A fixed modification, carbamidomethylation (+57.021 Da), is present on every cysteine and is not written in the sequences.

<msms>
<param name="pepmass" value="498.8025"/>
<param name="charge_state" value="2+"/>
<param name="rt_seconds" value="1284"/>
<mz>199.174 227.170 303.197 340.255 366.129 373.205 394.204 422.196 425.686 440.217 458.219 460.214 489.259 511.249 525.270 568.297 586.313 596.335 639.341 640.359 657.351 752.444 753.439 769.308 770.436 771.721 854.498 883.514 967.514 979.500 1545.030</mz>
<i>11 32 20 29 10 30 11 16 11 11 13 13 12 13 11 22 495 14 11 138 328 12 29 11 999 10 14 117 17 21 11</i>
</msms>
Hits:
#1 IILAPGEGVK [very high]
Modifications: none | Molecular formula: C46H81N11O13 | Organism: Periconia digitata | Precursor neutral mass: 995.590 Da | Stretches of unproven order: G6-E7, G8-K10
Ions assigned:
y3	303.197
y5	489.259
y6	586.313
y7	657.351
y8	770.436
y9	883.514
b2	227.170
b3	340.255
y6-H2O	568.297
y7-H2O	639.341

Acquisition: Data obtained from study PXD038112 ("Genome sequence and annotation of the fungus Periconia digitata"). The sample comes from Periconia digitata. Experimental condition: strain: Y3 (CNCM I-4278); material: mycelium. The protein sample was treated with trypsin for digestion. Tandem mass spectra were obtained on timsTOF Pro.